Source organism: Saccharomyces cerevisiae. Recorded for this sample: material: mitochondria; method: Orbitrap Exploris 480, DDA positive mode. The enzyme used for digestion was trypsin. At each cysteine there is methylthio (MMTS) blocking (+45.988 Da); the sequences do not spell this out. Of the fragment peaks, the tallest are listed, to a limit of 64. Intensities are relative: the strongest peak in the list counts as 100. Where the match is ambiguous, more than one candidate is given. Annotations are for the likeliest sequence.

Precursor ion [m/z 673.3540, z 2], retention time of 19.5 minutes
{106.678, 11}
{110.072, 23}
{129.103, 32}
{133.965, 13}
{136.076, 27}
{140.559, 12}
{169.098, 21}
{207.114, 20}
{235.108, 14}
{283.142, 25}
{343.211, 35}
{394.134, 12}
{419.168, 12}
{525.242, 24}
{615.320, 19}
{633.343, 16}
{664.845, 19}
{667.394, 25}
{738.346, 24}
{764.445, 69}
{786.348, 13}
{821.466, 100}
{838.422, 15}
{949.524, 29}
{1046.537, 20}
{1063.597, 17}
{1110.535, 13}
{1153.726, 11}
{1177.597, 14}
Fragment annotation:
- 169.098: b2
- 283.142: b3
- 343.211: y3
- 525.242: b5
- 664.845: prec-NH3^2
- 667.394: y6
- 764.445: y7
- 821.466: y8
- 949.524: y9
- 1046.537: y10-NH3
- 1177.597: y11
Potential peptides:
1. PANNQGPPNLPAR, secure, 99%
Chemical formula: C57H92N20O18 | Precursor mass error: +2.7 ppm | Explained intensity: 56% | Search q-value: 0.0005 | From protein: Pore membrane protein of 33 kDa (POM33, Q12164) | Residues: 5-17 | Stretches of unproven order: P1-A2, P8-L10, P11-R13